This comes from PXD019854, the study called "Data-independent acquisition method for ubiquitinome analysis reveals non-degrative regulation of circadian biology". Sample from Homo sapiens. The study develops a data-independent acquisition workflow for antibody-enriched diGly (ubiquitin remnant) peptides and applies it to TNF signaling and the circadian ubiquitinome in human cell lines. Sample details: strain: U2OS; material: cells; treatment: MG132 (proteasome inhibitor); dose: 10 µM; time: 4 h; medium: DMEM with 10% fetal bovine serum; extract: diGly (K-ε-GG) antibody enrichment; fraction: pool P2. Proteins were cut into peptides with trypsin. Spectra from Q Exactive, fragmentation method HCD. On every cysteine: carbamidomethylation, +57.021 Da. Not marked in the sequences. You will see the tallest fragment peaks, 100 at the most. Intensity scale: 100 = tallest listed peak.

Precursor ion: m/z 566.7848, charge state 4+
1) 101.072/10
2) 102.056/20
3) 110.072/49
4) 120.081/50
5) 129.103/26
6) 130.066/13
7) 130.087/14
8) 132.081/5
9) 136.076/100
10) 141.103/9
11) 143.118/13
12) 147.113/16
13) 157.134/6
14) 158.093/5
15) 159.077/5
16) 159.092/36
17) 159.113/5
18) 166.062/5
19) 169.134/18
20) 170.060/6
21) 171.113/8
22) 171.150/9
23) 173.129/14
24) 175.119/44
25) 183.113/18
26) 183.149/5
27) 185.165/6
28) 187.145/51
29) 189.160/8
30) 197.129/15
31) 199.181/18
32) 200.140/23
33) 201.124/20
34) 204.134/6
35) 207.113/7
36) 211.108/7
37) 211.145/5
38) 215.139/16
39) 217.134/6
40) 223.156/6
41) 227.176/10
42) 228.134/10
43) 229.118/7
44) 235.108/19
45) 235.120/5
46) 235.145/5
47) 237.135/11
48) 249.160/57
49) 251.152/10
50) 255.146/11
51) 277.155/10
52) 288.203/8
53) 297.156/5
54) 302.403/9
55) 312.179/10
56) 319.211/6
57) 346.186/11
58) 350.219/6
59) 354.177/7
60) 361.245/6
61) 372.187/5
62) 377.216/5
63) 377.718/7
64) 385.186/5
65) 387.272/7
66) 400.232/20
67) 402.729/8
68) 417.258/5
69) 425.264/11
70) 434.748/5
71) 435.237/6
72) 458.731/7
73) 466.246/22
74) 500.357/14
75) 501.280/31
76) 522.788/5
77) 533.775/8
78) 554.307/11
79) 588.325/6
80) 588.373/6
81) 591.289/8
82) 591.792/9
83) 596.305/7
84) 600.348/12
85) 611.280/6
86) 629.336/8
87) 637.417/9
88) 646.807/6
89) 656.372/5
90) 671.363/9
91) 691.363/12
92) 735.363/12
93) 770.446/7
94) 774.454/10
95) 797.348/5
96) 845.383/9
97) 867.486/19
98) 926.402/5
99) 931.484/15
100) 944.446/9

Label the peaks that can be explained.
a1+ = 102.056, immonium H = 110.072, immonium F = 120.081, y1-NH3+ = 158.093, y1+ = 175.119, y2+ = 312.179, y5++ = 346.186, b2-H2O+ = 354.177, b2+ = 372.187, y6++ = 402.729, y3+ = 425.264, y8++ = 533.775, y4+ = 554.307, y9++ = 591.289, y9++ iso1 = 591.792, b4-H2O+ = 596.305, y10-H2O++ = 646.807, y5+ = 691.363

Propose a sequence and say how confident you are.
EK[+114.0429]LELNLEDFDIHELHR, 90%

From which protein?
E3 ubiquitin-protein ligase MARCHF7 (MARCHF7, Q9H992), residues 609 to 625.

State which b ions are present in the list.
b2.

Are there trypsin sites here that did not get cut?
Count: 0.

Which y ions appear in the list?
y1, y2, y3, y4, y5, y6, y8 and y9.